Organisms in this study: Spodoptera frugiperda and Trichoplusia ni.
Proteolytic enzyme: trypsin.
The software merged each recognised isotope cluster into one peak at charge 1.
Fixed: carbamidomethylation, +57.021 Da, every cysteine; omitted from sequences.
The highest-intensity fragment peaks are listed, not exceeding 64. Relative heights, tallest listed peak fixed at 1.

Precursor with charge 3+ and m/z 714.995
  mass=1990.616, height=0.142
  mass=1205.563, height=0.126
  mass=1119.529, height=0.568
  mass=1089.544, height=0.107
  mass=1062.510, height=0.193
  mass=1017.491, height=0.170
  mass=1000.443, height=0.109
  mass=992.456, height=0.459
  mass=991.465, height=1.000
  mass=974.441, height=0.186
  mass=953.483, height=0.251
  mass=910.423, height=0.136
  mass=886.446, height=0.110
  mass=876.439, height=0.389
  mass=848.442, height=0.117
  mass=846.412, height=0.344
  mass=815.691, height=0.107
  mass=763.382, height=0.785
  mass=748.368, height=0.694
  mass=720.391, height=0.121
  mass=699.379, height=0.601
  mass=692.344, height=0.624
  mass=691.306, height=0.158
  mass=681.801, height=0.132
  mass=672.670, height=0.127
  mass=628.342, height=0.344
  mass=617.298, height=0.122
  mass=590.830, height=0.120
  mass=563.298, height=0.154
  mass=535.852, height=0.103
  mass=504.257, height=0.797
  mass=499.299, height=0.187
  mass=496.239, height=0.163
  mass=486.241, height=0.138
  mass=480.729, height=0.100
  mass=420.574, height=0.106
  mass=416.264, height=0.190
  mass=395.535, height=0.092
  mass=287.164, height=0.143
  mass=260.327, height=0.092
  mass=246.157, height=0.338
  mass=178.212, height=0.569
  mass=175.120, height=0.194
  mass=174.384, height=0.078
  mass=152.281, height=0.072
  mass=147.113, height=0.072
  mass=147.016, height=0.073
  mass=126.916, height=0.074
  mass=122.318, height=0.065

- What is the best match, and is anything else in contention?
  - RPYSPFQDAGNM[+15.9949]AEM[+15.9949]AVAR (confident, 99%)

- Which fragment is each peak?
  y1 = 175.12, y2 = 246.16, y4 = 416.26, y5 = 563.30, y6 = 692.34, y7 = 763.38, y8 = 910.42, b4 = 504.26, b6 = 748.37, b7 = 876.44, b8 = 991.47, b8(2+) = 496.24, b9 = 1062.51, b10 = 1119.53, b11(2+) = 617.30, y5-CH4SO = 499.30, y6-CH4SO = 628.34, y7-CH4SO = 699.38, b4-H2O = 486.24, b8-NH3 = 974.44, b12-H2O(2+) = 681.80, a6 = 720.39, a7 = 848.44

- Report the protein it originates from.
  Probable NADH dehydrogenase [ubiquinone] iron-sulfur protein 7, mitochondrial (LOC113498913, A0A7E5W408, Trichoplusia ni), residues 45 to 63.

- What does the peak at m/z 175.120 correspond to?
  The annotation at m/z 175.120 is y1, which stands for the last residue (R), charge 1+.